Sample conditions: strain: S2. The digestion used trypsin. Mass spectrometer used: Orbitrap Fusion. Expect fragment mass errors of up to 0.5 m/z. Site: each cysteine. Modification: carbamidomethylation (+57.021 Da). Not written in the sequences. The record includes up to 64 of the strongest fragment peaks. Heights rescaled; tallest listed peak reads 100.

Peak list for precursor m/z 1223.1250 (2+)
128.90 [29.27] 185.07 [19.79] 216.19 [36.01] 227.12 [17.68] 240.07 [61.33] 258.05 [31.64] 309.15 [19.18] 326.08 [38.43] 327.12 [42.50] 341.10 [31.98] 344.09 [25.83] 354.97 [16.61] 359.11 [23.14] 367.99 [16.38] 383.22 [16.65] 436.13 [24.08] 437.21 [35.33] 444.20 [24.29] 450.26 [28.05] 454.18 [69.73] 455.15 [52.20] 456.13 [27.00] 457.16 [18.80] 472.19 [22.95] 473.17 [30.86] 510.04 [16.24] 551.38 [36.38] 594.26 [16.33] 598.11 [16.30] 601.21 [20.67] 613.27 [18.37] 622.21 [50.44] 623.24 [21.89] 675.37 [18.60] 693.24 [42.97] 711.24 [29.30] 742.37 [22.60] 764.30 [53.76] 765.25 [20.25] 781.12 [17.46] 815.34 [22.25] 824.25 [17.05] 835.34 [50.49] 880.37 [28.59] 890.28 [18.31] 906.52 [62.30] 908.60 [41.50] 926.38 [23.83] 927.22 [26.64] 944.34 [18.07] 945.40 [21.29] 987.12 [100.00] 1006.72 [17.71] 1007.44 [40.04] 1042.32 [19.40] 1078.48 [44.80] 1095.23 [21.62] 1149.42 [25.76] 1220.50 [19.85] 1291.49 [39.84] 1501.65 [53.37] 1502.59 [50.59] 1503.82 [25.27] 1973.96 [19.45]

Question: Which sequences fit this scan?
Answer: {"EQSQPSSSLPIAAAATAAAAATTTTK": "very strong, 99%"}

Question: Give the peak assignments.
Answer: 240.07: b2-H2O, 258.05: b2, 327.12: b3-H2O, 450.26: y4, 473.17: b4, 551.38: y5, 622.21: y6, 623.24: y6 M+1, 675.37: y7-H2O, 693.24: y7, 742.37: y17-H2O^2, 764.30: y8, 765.25: y8 M+1, 835.34: y9, 906.52: y10, 926.38: b9-H2O, 927.22: b9-NH3, 944.34: b9, 987.12: y22^2, 1007.44: y11, 1078.48: y12, 1149.42: y13, 1220.50: y14, 1291.49: y15, 1501.65: y17, 1502.59: y17 M+1

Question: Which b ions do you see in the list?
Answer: b2, b4 and b9.

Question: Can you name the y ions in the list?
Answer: y4, y5, y6, y7, y8, y9, y10, y11, y12, y13, y14, y15, y17 and y22.